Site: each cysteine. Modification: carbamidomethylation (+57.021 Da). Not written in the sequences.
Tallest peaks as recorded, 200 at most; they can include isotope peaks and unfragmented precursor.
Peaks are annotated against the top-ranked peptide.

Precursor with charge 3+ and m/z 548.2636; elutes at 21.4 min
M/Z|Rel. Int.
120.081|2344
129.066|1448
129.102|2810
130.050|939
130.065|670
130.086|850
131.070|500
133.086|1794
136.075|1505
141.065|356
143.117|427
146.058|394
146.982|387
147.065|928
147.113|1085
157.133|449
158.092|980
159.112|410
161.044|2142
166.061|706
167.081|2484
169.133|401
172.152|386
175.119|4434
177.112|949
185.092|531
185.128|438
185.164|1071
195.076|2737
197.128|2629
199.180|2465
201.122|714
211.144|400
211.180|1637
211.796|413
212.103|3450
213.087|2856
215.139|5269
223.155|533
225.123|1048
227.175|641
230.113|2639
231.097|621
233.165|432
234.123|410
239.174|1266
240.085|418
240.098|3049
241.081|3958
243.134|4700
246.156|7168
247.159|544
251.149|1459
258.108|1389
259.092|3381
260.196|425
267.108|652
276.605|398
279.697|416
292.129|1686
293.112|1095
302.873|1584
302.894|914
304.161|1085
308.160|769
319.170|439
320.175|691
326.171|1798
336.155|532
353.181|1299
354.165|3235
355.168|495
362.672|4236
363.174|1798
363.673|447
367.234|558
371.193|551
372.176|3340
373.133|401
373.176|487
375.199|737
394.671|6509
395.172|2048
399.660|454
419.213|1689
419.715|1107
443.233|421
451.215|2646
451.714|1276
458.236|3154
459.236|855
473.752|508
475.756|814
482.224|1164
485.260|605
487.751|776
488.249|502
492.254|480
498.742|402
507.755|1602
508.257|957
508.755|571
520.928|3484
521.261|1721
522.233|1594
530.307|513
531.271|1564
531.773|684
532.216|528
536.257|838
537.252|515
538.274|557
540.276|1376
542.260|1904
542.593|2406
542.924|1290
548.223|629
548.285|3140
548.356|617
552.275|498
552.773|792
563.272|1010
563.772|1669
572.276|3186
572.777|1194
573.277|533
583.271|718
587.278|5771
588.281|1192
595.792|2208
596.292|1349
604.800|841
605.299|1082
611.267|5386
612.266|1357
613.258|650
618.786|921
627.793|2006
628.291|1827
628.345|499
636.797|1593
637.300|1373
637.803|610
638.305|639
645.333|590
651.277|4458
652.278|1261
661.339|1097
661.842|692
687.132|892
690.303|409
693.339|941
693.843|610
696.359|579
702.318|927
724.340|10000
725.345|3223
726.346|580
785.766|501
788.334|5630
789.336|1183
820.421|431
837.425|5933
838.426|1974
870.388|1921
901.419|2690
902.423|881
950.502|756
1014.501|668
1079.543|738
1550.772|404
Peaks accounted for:
175.12,y1 +R
246.16,y2 +A
375.20,y3 +E
522.23,y4 +M[+15.9949]
651.28,y5 +E
788.33,y6 +H
394.67,y6 2+
901.42,y7 +L
451.22,y7 2+
1014.50,y8 +I
507.76,y8 2+
572.28,y9 2+ +E
636.80,y10 2+ +E
693.34,y11 2+ +L
258.11,b2 +QE
371.19,b3 +L
158.09,y1-NH3
458.24,y4-CH4SO
587.28,y5-CH4SO
724.34,y6-CH4SO
362.67,y6-CH4SO 2+
837.43,y7-CH4SO
419.21,y7-CH4SO 2+
950.50,y8-CH4SO
475.76,y8-CH4SO 2+
1079.54,y9-CH4SO
540.28,y9-CH4SO 2+
563.27,y9-H2O 2+
604.80,y10-CH4SO 2+
627.79,y10-H2O 2+
661.34,y11-CH4SO 2+
240.10,b2-H2O
241.08,b2-NH3
353.18,b3-H2O
354.17,b3-NH3
482.22,b4-H2O
611.27,b5-H2O
487.75,b8-H2O 2+
552.28,b9-H2O 2+
230.11,a2
542.26,p-H2O 3+
199.18,internal IL-CO
215.14,internal EL-CO
223.16,internal LH-CO
225.12,internal EL-H2O
227.18,internal IL
231.10,internal EE-CO
243.13,internal EL
251.15,internal LH
259.09,internal EE
267.11,internal HE
372.18,internal ELE
485.26,internal LEEI
247.16,y2 13C
355.17,b3-NH3 13C
363.17,y6-CH4SO 2+ 13C
363.67,y6-CH4SO 2+ 13C2
373.18,internal ELE 13C
395.17,y6 2+ 13C
419.72,y7-CH4SO 2+ 13C
451.71,y7 2+ 13C
459.24,y4-CH4SO 13C
488.25,b8-H2O 2+ 13C
508.26,y8 2+ 13C
508.76,y8 2+ 13C2
542.59,p-H2O 3+ 13C
542.92,p-H2O 3+ 13C2
572.78,y9 2+ 13C
573.28,y9 2+ 13C2
588.28,y5-CH4SO 13C
605.30,y10-CH4SO 2+ 13C
612.27,b5-H2O 13C
628.29,y10-H2O 2+ 13C
637.30,y10 2+ 13C
637.80,y10 2+ 13C2
638.31,y10 2+ 13C3
652.28,y5 13C
661.84,y11-CH4SO 2+ 13C
693.84,y11 2+ 13C
725.35,y6-CH4SO 13C
726.35,y6-CH4SO 13C2
789.34,y6 13C
838.43,y7-CH4SO 13C
902.42,y7 13C
Suggested sequence: QELEEILHEM[+15.9949]EAR
Match confidence: secure, 99%
Mass error: +1.3 ppm; Backbone bonds with an ion: 11 of 12; Protein's organism: Mus musculus; Order not shown by the fragments: Q1-E2

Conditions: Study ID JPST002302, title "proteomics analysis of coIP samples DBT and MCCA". The sample derives from Mus musculus. The sample: treatment: IgG control pull-down. Digest: trypsin. The instrument in this experiment was Q Exactive; ions were fragmented by HCD.